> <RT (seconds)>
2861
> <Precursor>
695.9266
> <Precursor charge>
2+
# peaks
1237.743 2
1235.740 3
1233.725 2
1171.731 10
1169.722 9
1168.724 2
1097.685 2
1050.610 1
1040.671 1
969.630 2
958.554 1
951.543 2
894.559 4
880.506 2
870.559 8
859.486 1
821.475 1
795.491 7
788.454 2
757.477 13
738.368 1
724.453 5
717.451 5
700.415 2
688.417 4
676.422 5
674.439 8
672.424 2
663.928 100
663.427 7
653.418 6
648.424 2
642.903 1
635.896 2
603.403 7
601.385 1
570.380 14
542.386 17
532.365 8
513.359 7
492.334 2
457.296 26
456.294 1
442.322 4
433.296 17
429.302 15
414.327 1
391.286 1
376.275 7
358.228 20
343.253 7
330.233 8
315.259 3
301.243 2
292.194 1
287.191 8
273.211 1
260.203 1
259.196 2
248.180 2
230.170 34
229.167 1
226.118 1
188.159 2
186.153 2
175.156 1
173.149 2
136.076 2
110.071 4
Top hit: (+229.16)-GAVIM(+15.99)AAVGK(+229.16)
P(correct): 99%
Formula: C56[13C]8H113N13[15N]2O16S
Theoretical neutral mass: 1389.8420 Da
Mass error: -2.4 ppm
Protein's organism: Oreochromis niloticus
Precursor neutral mass: 1389.839 Da
Specificity: one end was not made by the enzyme
Matched peaks: [(230.170, "cleaved tag"), (259.196, "a1"), (287.191, "b1"), (330.233, "a2"), (358.228, "b2"), (376.275, "y1"), (429.302, "a3"), (433.296, "y2"), (457.296, "b3"), (532.365, "y3"), (542.386, "a4"), (570.380, "b4"), (603.403, "y4"), (653.418, "b5-CH4SO"), (663.928, "prec-CH4SO 2+"), (674.439, "y5"), (724.453, "b6-CH4SO"), (757.477, "y6-CH4SO"), (788.454, "b6"), (795.491, "b7-CH4SO"), (821.475, "y6"), (859.486, "b7"), (870.559, "y7-CH4SO"), (894.559, "b8-CH4SO"), (958.554, "b8"), (969.630, "y8-CH4SO"), (1040.671, "y9-CH4SO")]

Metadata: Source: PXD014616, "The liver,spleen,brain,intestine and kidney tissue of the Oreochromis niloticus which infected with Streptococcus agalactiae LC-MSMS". Sample source (organism): Oreochromis niloticus niloticus. Protease: trypsin. Peptides were fragmented with HCD and the spectra were recorded on Q Exactive.